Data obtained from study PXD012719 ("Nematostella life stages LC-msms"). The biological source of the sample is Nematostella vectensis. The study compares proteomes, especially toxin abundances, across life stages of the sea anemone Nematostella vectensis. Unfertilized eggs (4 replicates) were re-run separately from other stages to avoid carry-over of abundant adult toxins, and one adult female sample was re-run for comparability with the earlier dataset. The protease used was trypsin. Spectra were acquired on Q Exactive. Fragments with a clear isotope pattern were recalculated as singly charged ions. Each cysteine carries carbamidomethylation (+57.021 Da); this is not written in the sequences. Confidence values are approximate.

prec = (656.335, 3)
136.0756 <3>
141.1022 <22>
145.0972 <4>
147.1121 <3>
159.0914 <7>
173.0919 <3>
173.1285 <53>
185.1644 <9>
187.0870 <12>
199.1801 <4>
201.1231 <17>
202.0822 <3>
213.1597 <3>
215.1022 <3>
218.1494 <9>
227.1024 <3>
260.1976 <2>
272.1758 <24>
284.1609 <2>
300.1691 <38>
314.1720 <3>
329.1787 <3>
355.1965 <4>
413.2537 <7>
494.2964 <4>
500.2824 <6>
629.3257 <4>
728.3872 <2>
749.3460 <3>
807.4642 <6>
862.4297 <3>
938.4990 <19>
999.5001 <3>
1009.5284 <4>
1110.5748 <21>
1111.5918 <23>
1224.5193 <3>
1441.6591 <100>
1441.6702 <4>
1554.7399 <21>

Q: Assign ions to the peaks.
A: 147.1121 [y(1) +K], 218.1494 [y(2) +A], 749.3460 [y(7)], 862.4297 [y(8) +L], 1441.6591 [y(13)], 1554.7399 [y(14) +L], 300.1691 [b(2) +LW], 413.2537 [b(3) +I], 201.1231 [y(2)-NH3], 329.1787 [y(3)-H2O], 272.1758 [a(2)], 227.1024 [int. PE], 159.0914 [imm W]

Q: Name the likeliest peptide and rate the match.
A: LWILPETDHLMAAEEAK
Est. probability: 99%

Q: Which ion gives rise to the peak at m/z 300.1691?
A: The ion at m/z 300.1691 is b(2), corresponding to the first 2 residues (LW), charge 1+.

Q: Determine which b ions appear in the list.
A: b2 and b3.